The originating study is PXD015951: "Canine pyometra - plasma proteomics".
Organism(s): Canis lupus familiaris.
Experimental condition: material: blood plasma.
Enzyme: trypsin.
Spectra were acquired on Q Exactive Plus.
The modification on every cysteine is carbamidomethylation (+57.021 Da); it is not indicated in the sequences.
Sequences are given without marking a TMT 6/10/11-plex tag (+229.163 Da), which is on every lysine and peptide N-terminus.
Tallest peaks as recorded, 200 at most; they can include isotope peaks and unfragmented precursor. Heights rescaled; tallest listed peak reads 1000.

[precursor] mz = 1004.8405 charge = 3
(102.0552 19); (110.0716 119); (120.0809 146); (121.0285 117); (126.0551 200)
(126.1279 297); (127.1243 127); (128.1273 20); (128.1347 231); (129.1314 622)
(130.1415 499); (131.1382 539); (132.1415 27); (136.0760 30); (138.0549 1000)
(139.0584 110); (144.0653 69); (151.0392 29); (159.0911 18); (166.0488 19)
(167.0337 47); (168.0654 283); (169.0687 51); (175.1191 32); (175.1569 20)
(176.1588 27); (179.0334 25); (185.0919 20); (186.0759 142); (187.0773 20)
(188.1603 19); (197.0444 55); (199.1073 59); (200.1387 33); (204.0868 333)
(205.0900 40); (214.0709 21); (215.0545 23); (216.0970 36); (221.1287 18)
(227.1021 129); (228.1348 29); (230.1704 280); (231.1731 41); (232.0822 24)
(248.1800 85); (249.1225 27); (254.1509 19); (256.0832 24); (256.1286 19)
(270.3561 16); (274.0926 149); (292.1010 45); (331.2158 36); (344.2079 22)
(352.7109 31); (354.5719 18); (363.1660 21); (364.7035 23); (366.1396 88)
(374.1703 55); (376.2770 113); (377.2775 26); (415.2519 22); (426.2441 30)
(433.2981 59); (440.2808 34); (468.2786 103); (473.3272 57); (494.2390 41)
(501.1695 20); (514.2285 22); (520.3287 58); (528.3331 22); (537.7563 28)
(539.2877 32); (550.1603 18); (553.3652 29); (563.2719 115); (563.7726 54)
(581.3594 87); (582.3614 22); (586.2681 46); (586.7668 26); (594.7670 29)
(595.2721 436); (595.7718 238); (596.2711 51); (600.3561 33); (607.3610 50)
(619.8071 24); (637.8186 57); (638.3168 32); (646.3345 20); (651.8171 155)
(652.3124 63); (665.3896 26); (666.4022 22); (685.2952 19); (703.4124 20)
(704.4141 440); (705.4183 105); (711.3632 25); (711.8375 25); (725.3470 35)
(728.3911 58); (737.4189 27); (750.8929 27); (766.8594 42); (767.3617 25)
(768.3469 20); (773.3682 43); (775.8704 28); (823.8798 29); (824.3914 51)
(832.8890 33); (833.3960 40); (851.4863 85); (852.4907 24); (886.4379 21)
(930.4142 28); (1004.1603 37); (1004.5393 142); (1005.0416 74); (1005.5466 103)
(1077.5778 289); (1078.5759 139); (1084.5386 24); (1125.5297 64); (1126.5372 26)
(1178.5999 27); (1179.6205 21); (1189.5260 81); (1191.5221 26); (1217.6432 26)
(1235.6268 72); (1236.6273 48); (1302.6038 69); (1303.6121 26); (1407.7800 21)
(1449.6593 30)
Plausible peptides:
1) THIM[+15.9949]GSDSDIFTNIGTPEFPSSGK, 0.99
Elemental formula: C126[13C]8H208N30[15N]2O44S
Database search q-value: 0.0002
Measured neutral mass: 3011.500 Da
Order not fixed by the main ion series: G5-D7, G15-T16, P17-E18
Interpreted peaks: 376.2770 (y1) | 433.2981 (y2) | 520.3287 (y3) | 607.3610 (y4) | 704.4141 (y5) | 352.7109 (y5²⁺) | 851.4863 (y6) | 426.2441 (y6²⁺) | 1077.5778 (y8) | 539.2877 (y8²⁺) | 1235.6268 (y10) | 331.2158 (b1) | 468.2786 (b2) | 581.3594 (b3) | 728.3911 (b4) | 364.7035 (b4²⁺) | 494.2390 (b7²⁺) | 537.7563 (b8²⁺) | 1189.5260 (b9) | 595.2721 (b9²⁺) | 1302.6038 (b10) | 651.8171 (b10²⁺) | 1449.6593 (b11) | 725.3470 (b11²⁺) | 775.8704 (b12²⁺) | 832.8890 (b13²⁺) | 1217.6432 (y10-H2O) | 1125.5297 (b9-CH4SO) | 586.2681 (b9-H2O²⁺) | 766.8594 (b12-H2O²⁺) | 823.8798 (b13-H2O²⁺) | 824.3914 (b13-NH3²⁺) | 440.2808 (a2) | 553.3652 (a3) | 185.0919 (internal PS) | 199.1073 (internal TP) | 200.1387 (internal NI-CO) | 216.0970 (internal TN) | 221.1287 (internal FT-CO) | 227.1021 (internal PE) | 228.1348 (internal NI) | 249.1225 (internal FT) | 256.1286 (internal GTP) | 363.1660 (internal FTN) | 374.1703 (internal PEF) | 102.0552 (imm(E)) | 110.0716 (imm(H)) | 120.0809 (imm(F)) | 230.1704 (intact tag) | 126.1279 (tag reporter) | 127.1243 (tag reporter) | 128.1273 (tag reporter) | 128.1347 (tag reporter) | 129.1314 (tag reporter) | 130.1415 (tag reporter) | 131.1382 (tag reporter) | 132.1415 (tag reporter 13C) | 231.1731 (intact tag 13C) | 377.2775 (y1 13C) | 582.3614 (b3 13C) | 586.7668 (b9-H2O²⁺ 13C) | 595.7718 (b9²⁺ 13C) | 596.2711 (b9²⁺ 13C2) | 705.4183 (y5 13C) | 767.3617 (b12-H2O²⁺ 13C) | 833.3960 (b13²⁺ 13C) | 852.4907 (y6 13C) | 1078.5759 (y8 13C) | 1126.5372 (b9-CH4SO 13C) | 1236.6273 (y10 13C) | 1303.6121 (b10 13C)